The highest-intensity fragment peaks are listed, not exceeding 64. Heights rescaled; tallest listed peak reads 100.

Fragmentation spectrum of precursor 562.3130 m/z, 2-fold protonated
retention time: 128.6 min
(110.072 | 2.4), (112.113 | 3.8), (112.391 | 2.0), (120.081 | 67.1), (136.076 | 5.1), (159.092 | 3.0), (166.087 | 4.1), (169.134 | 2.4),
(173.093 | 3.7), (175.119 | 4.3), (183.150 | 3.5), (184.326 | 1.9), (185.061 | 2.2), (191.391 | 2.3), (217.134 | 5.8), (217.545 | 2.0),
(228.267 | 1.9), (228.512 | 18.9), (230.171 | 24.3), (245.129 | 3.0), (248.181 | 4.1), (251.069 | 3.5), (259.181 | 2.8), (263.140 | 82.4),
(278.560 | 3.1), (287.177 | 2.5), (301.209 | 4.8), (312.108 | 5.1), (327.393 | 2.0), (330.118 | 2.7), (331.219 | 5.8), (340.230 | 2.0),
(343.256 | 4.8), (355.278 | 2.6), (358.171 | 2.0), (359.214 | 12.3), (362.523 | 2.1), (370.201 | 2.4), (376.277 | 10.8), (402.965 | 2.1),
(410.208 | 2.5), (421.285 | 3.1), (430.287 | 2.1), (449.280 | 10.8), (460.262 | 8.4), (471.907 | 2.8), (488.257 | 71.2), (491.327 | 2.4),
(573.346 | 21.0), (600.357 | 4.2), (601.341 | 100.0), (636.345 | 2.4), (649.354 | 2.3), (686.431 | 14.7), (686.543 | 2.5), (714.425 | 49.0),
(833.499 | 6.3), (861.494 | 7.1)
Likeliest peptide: [+229.1629]-EELLFPF (0.98)
Protein's organism: Saccharomyces cerevisiae
Neutral mass: 1122.611 Da
Cleavage: one end was not made by the enzyme
Stretches of unproven order: none
Annotated peaks: Imm-F 120.08 | y1 166.09 | intact tag 230.17 | y2-H2O 245.13 | y2 263.14 | a1 331.22 | b1 359.21 | y3 410.21 | a2 460.26 | b2 488.26 | a3 573.35 | b3 601.34 | a4 686.43 | b4 714.43 | a5 833.50 | b5 861.49

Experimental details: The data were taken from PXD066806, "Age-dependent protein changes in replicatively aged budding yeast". The sample was sourced from Saccharomyces cerevisiae. Sample conditions: strain: BY4743 (diploid); material: isolated nuclei. The peptides result from digestion with trypsin. What were the spectra measured on? Q Exactive.